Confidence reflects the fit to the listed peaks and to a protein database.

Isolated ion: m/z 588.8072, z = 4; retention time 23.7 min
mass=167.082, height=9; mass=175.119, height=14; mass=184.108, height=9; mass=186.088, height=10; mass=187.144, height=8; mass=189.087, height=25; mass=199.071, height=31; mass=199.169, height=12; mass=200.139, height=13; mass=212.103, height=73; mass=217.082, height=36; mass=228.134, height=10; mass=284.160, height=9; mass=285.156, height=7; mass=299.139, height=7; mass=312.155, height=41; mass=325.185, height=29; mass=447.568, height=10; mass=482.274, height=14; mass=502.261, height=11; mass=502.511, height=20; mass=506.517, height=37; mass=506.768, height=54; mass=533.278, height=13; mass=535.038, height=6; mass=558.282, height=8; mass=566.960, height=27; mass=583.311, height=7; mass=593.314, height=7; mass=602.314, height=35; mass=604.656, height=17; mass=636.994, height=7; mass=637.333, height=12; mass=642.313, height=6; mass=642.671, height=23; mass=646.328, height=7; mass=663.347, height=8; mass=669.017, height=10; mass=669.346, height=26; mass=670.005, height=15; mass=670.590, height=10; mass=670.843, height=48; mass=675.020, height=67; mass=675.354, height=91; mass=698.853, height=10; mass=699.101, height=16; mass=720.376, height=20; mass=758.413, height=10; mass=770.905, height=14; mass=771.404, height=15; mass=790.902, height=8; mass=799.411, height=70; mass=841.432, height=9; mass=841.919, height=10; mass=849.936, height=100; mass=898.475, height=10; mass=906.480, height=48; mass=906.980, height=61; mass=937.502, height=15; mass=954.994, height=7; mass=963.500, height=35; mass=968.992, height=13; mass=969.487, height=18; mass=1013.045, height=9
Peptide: DTLPNLTGTVHAW(diox)RPQGSLTR - very likely
Molecular formula: C101H162N32O33
Monoisotopic mass: 2351.1982 Da
Precursor mass error: +0.6 ppm
Bond coverage: 12 of 20
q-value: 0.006
From protein: NADH dehydrogenase (CCNA_01964, A0A0H3C8M7)
Position in protein: 94-114
Neutral mass: 2351.200 Da
Order not fixed by the main ion series: D1-T2, A12-R14, P15-T20
Marked peaks:
175.119 → y1
758.413 → y7
602.314 → y10(2+)
670.843 → y11(2+)
447.568 → y11(3+)
720.376 → y12(2+)
770.905 → y13(2+)
799.411 → y14(2+)
533.278 → y14(3+)
849.936 → y15(2+)
566.960 → y15(3+)
906.480 → y16(2+)
604.656 → y16(3+)
963.500 → y17(2+)
642.671 → y17(3+)
675.020 → y18(3+)
506.517 → y18(4+)
217.082 → b2
558.282 → y9-NH3(2+)
593.314 → y10-H2O(2+)
790.902 → y14-NH3(2+)
954.994 → y17-NH3(2+)
199.071 → b2-H2O
312.155 → b3-H2O
189.087 → a2
184.108 → PN-CO internal
186.088 → QG internal
200.139 → NL-CO internal
212.103 → PN internal
228.134 → NL internal
325.185 → LPN internal
506.768 → y18(4+) M+1
675.354 → y18(3+) M+1
771.404 → y13(2+) M+1
906.980 → y16(2+) M+1

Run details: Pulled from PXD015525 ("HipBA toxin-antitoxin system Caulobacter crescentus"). The origin of the sample is Caulobacter vibrioides NA1000. Experimental condition: strain: NA1000; material: cells; genotype: wild type; time: exponential phase; medium: PYE; extract: SCX fraction, IMAC phosphopeptide enrichment. Enzyme: trypsin. The instrument was Q Exactive, and the fragmentation method was HCD.